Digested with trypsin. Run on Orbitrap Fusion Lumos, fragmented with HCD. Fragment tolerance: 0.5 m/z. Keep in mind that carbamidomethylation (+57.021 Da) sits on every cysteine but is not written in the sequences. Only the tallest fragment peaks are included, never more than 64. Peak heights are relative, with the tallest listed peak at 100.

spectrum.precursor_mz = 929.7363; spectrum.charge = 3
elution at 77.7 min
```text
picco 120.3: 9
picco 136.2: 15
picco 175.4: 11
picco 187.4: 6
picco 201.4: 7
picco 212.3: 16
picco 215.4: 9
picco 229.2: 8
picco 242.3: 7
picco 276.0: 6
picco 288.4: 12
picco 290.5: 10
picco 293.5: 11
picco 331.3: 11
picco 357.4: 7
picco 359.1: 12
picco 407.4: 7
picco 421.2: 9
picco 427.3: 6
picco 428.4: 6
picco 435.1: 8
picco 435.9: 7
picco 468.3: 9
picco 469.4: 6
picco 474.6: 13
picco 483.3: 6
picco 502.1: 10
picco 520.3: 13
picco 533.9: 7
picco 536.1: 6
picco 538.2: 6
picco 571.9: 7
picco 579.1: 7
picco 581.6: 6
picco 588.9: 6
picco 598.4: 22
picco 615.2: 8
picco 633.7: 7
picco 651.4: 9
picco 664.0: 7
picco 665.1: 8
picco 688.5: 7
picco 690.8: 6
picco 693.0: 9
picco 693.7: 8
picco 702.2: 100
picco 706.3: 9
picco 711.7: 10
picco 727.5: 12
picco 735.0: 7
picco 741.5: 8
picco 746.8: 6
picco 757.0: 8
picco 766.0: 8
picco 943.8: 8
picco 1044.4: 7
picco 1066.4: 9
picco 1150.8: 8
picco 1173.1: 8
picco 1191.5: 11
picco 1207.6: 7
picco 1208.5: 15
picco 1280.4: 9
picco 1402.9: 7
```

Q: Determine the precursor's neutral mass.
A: Evaluating 3 × (m/z − 1.00728) gives 2786.187 Da.

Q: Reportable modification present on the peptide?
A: Yes. Modification(s): oxidation on M7.

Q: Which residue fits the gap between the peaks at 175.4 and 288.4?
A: Delta = 113.0; match: leucine or isoleucine (L/I) (residue mass 113.1).

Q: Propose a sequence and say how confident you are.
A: VDSGCWM(ox)LYEQPNFTGCQYFLR
Posterior probability: 99%

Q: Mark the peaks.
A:
ion	m/z
Imm-F	120.3
Imm-Y	136.2
y1	175.4
b2	215.4
y2	288.4
a4	331.3
b4	359.1
y4	598.4
y11^2	702.2
y12-H2O^2	757.0
y12^2	766.0
y8	1044.4
y9	1191.5
y11	1402.9

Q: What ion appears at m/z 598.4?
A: Identity of m/z 598.4: y4 - the last 4 residues (YFLR), charge 1+.

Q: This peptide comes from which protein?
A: Gamma-crystallin D (Crygd, P04342), residues 38 to 59.

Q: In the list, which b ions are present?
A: b2 and b4.